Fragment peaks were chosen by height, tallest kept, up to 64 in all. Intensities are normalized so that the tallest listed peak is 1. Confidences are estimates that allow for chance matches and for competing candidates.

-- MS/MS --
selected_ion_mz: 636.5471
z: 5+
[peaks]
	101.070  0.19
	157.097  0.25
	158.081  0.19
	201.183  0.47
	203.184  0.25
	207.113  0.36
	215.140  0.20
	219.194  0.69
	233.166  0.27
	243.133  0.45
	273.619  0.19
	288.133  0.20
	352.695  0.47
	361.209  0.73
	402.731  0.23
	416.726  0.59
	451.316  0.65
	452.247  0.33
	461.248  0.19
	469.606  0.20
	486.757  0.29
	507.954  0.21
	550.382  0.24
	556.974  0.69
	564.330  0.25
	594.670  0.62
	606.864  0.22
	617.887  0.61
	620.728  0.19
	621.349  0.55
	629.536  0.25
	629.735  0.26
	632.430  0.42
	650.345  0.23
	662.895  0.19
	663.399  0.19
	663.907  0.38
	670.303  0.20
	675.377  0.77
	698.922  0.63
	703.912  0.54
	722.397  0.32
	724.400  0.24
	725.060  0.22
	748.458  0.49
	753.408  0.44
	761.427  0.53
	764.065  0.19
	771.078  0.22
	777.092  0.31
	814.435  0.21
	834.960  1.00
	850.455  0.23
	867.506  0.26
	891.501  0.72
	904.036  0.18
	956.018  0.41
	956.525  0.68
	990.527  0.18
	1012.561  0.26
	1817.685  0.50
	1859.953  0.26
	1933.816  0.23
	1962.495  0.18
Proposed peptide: (+304.21)-GTTGTQASFLELFDGDHDK(+304.21)VK(+304.21)
Chance of being right: 99%
Not ruled out: none close
Modified residues: an iTRAQ 8-plex tag on the N-terminus, an iTRAQ 8-plex tag on K19 and an iTRAQ 8-plex tag on K21 | Theoretical neutral mass: 3177.7074 Da | Precursor error: -2.6 ppm | Intensity explained: 45% | Measured neutral mass: 3177.699 Da
Interpreted peaks: 101.07 is immonium Q, 215.14 is internal LE-CO, 243.13 is internal LE, 451.32 is y1, 469.61 is y7 3+, 507.95 is y8 3+, 550.38 is y2, 556.97 is y9 3+, 564.33 is b3, 594.67 is y10 3+, 617.89 is y5 2+, 621.35 is b4, 703.91 is y7 2+, 722.40 is b5, 724.40 is y13 3+, 753.41 is y14 3+, 761.43 is y8 2+, 777.09 is y15 3+, 834.96 is y9 2+, 850.46 is b6, 891.50 is y10 2+, 956.02 is y11 2+, 956.53 is y11 2+ iso1, 1012.56 is y12 2+

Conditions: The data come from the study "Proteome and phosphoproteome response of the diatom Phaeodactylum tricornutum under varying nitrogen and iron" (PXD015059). The sample was sourced from Phaeodactylum tricornutum. Recorded for this sample: material: cells; fraction: fraction 3. Spectrometer: LTQ Orbitrap Velos.